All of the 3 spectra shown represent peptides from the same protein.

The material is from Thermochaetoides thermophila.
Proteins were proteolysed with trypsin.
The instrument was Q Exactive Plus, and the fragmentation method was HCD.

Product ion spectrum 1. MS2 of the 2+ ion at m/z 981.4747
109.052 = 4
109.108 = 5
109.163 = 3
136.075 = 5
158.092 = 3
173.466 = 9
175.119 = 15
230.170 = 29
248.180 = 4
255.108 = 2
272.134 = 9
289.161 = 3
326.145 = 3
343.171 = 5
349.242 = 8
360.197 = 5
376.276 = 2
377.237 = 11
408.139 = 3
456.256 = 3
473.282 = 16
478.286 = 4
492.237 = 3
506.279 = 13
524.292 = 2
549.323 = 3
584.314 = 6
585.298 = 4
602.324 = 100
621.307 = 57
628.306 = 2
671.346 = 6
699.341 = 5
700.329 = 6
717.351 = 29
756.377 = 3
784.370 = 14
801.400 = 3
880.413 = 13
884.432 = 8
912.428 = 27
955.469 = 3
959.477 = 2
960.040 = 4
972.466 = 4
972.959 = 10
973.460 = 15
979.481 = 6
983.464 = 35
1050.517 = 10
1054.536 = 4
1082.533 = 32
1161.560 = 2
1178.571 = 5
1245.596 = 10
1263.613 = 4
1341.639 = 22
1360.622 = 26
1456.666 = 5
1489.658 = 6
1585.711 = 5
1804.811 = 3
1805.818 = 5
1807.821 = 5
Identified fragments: 136.075 imm(Y), 158.092 y1-NH3, 175.119 y1, 230.170 cleaved tag, 272.134 y2-NH3, 289.161 y2, 343.171 y3-NH3, 349.242 a1, 360.197 y3, 377.237 b1, 408.139 internal EDY, 456.256 y4-NH3, 473.282 y4, 478.286 a2, 506.279 b2, 584.314 y5-H2O, 585.298 y5-NH3, 602.324 y5, 621.307 b3, 699.341 y6-H2O, 700.329 y6-NH3, 717.351 y6, 756.377 a4, 784.370 b4, 880.413 y7, 884.432 a5, 912.428 b5, 955.469 a6, 972.466 prec-H2O++, 972.959 prec-NH3++, 973.460 prec-NH3++ iso1, 979.481 y8, 983.464 b6, 1050.517 y9, 1054.536 a7, 1082.533 b7, 1161.560 y10-NH3, 1178.571 y10, 1245.596 b8, 1341.639 y11, 1360.622 b9, 1456.666 y12, 1489.658 b10, 1585.711 y13
Candidate: (tmt)-FEDYQAVYN(deam)EIANR
Assignment confidence: 99%
Other candidates: -

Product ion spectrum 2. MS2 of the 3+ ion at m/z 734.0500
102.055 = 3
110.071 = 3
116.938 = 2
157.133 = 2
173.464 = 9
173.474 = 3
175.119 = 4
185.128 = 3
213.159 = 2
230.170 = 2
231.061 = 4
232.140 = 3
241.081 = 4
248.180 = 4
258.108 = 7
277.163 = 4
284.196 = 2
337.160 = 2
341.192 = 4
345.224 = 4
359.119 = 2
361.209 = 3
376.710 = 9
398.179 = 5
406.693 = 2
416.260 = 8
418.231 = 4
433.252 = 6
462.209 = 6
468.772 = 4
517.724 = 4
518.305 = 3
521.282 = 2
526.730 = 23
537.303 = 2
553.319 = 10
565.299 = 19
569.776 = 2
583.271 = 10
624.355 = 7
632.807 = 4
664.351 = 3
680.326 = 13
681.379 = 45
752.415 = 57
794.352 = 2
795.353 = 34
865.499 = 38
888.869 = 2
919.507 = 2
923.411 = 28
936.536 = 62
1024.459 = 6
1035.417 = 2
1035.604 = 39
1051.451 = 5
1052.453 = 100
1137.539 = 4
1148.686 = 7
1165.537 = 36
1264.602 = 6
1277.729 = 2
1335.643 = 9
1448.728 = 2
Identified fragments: 102.055 imm(E), 110.071 imm(H), 157.133 internal AL-CO, 175.119 y1, 185.128 internal AL, 213.159 internal IV, 230.170 cleaved tag, 231.061 internal N(deam)D, 232.140 y2, 258.108 internal QE, 277.163 y5++, 284.196 internal IVA, 337.160 internal AGAH, 341.192 y7++, 345.224 y3, 359.119 internal N(deam)DQ, 361.209 b1, 376.710 y8++, 416.260 y4, 418.231 b2, 433.252 y9++, 468.772 y10++, 518.305 y11++, 537.303 a3, 553.319 y5, 565.299 b3, 624.355 y6, 664.351 y7-NH3, 680.326 b4, 681.379 y7, 752.415 y8, 795.353 b5, 865.499 y9, 919.507 y10-NH3, 923.411 b6, 936.536 y10, 1024.459 a7, 1035.417 b7-NH3, 1035.604 y11, 1052.453 b7, 1137.539 a8, 1148.686 y12, 1165.537 b8, 1264.602 b9, 1277.729 y13, 1335.643 b10, 1448.728 b11
Candidate: (tmt)-MGFN(deam)DQEIVALAGAHALGR
Assignment confidence: 99%
Other candidates: -

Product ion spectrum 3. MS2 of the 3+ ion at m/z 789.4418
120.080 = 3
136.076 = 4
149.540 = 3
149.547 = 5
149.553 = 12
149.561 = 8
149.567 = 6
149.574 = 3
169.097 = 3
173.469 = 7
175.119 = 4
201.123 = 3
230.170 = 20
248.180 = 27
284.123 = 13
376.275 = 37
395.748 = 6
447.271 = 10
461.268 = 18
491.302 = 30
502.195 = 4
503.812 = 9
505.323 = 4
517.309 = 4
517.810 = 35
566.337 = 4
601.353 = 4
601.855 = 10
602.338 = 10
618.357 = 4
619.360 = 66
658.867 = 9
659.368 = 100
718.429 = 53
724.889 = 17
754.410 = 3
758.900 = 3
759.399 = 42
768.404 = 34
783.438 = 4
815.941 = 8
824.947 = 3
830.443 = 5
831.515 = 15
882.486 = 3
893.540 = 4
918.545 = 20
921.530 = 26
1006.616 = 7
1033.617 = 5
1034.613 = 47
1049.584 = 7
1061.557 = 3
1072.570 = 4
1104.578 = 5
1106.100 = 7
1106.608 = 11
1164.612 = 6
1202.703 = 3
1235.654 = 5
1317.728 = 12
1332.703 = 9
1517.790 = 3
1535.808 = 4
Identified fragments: 376.275 y1, 395.748 b5++, 461.268 b6++, 491.302 y2, 517.810 b7++, 566.337 b8++, 601.353 y3-H2O, 601.855 b9++, 602.338 y3-NH3, 619.360 y3, 659.368 b10++, 718.429 y4, 724.889 b11++, 759.399 b12-H2O++, 768.404 b12++, 783.438 prec-H2O+++, 815.941 b13-H2O++, 824.947 b13++, 831.515 y5, 918.545 y6, 921.530 b6, 1006.616 a7, 1034.613 b7, 1049.584 y7, 1164.612 y8, 1202.703 b9, 1235.654 y9, 1317.728 b10, 1332.703 y10, 1517.790 b12-H2O, 1535.808 b12
Candidate: TK(tmt)SLMMLPADMSLVQDK(tmt)
Assignment confidence: 90%
Other candidates: -

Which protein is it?
Peroxidase (CTHT_0054130, G0SBM7, Chaetomium thermophilum).

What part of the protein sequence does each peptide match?
FEDYQAVYNEIANR (81-94), MGFNDQEIVALAGAHALGR (225-243), TKSLMMLPADMSLVQDK (291-307).

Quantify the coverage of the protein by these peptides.
They cover 14% of the protein, 50 of its 355 residues.